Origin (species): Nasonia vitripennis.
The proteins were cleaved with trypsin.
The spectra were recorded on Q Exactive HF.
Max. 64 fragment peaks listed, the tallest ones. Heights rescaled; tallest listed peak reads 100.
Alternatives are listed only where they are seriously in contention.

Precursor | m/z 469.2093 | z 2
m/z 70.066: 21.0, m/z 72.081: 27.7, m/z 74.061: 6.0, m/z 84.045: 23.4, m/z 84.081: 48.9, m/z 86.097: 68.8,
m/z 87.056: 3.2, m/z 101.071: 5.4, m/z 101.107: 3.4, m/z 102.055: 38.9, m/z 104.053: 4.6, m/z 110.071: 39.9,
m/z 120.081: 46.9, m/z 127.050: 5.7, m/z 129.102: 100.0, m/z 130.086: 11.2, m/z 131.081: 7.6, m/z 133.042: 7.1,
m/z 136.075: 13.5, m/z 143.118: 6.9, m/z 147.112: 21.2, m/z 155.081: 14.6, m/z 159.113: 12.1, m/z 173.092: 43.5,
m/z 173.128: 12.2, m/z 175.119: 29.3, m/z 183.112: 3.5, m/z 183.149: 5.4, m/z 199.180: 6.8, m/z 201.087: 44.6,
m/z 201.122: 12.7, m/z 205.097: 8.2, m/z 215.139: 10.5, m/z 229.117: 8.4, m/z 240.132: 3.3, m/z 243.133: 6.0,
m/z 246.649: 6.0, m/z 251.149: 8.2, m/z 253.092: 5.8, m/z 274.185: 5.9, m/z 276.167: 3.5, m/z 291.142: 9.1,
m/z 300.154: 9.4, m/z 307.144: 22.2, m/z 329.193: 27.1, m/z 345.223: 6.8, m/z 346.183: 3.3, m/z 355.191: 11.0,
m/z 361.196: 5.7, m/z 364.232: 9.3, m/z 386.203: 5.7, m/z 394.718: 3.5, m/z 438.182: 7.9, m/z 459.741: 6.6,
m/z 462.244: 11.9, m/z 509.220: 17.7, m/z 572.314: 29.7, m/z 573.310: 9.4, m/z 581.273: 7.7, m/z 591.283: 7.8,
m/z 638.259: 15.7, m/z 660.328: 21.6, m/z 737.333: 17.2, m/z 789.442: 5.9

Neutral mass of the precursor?
Take the m/z, subtract 1.00728, multiply what remains by 2, and you get 936.404 Da.

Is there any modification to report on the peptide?
Yes. Present: carbamidomethylation on C7.

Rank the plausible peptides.
AEVEAMC[Carbamidomethyl]K, 0.99

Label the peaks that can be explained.
y1+: 147.112
y2+: 307.144
y3+: 438.182
y4+: 509.220
y5+: 638.259
y6+: 737.333
b2+: 201.087
b3+: 300.154
y1-H2O+: 129.102
y1-NH3+: 130.086
a2+: 173.092
immonium V: 72.081
immonium E-H2O: 84.045
immonium K-NH3: 84.081
immonium K: 101.107
immonium E: 102.055
immonium M: 104.053
immonium C(cam): 133.042

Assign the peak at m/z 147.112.
It is y1+ at m/z 147.112: the last residue (K), charge 1+.

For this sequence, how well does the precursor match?
The expected m/z is 469.2095, making the error -0.5 ppm.

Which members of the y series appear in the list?
y1, y2, y3, y4, y5 and y6.

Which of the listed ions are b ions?
b2 and b3.